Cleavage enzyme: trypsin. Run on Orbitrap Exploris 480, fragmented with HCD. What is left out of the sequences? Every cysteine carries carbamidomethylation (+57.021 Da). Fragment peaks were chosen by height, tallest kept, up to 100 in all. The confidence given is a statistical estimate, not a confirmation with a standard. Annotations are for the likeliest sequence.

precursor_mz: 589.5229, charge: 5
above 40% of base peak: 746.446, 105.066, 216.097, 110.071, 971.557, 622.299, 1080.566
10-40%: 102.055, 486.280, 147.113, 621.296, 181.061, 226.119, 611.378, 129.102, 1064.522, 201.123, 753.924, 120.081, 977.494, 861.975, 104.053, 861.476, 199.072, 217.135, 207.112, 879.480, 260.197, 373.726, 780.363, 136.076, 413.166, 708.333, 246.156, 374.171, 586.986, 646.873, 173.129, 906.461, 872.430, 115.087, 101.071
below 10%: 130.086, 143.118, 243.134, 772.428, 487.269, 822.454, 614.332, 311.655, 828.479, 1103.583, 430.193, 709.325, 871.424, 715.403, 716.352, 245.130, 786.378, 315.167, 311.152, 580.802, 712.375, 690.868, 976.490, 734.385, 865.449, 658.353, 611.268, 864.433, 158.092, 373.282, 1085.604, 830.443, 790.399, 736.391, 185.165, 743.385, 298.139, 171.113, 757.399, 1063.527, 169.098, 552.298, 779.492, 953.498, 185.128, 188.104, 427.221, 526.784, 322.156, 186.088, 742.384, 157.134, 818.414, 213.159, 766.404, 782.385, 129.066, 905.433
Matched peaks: 746.446 [y6] | 216.097 [b2] | 110.071 [imm H] | 971.557 [y8] | 102.055 [imm E] | 486.280 [y8^2] | 147.113 [y1] | 129.102 [y1-H2O] | 120.081 [imm F] | 861.975 [b15^2 M+1] | 104.053 [imm M] | 861.476 [b15^2] | 199.072 [b2-NH3] | 260.197 [y2] | 373.726 [y6^2] | 413.166 [b4-NH3] | 374.171 [int. PFE] | 101.071 [imm Q] | 130.086 [y1-NH3] | 430.193 [b4] | 315.167 [b3] | 658.353 [b17^3] | 373.282 [y3] | 1085.604 [y9] | 298.139 [b3-NH3] | 188.104 [a2]
Assignment: SQVDIRPIRDVTPLMHNPQPFEILK
How sure: 90%
Alternatives: none close
Chemical formula: C132H215N37O37S
Precursor error: -0.6 ppm
Backbone bonds with an ion: 10 of 24
Measured neutral mass: 2942.578 Da
Order not fixed by the main ion series: S1-Q2, I5-M15, P18-Q19, P20-E22